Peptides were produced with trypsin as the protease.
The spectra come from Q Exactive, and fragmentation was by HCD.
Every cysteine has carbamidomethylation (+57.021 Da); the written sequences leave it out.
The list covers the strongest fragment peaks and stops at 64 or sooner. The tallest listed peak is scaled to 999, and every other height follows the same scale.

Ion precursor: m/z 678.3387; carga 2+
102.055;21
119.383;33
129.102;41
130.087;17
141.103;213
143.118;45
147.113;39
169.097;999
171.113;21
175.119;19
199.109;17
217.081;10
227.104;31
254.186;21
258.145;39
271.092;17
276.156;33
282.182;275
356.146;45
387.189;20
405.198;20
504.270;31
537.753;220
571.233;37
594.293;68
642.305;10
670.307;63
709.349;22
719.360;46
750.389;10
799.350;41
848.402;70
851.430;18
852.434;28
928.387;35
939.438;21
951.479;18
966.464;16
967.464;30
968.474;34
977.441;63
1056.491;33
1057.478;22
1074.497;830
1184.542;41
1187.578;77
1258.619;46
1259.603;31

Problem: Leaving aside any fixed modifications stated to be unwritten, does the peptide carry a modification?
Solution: No, none.

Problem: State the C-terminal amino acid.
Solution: Lysine (K)

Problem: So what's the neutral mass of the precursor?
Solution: Take the m/z, subtract 1.00728, multiply what remains by 2, and you get 1354.663 Da.

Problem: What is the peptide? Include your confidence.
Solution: PALPEESQVEEK - very high

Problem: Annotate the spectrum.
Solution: 169.097 is b2 | 1074.497 is y9 | 282.182 is b3 | 537.753 is y9^2+ | 141.103 is a2 | 1187.578 is y10 | 848.402 is y7 | 594.293 is y10^2+ | 977.441 is y8 | 670.307 is internal PEESQV | 719.360 is y6 | 1258.619 is y11 | 356.146 is internal PEE | 129.102 is y1-H2O | 258.145 is y2-H2O | 147.113 is y1 | 571.233 is internal PEESQ | 1056.491 is y9-H2O | 276.156 is y2 | 504.270 is y4 | 227.104 is internal PE | 1057.478 is y9-NH3 | 102.055 is E immonium | 254.186 is a3 | 405.198 is y3 | 387.189 is y3-H2O | 951.479 is b9 | 199.109 is internal PE-CO | 130.087 is y1-NH3 | 217.081 is internal ES

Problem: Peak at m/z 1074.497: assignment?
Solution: mz=1074.497; ion=y9; description=the last 9 residues (PEESQVEEK), charge 1+

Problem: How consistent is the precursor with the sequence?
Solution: Calculated m/z: 678.3381; error: +0.9 ppm.

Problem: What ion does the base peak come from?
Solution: Ion b2 is the peak at m/z 169.097: the first 2 residues (PA), charge 1+.

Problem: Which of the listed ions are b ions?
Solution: b2, b3 and b9.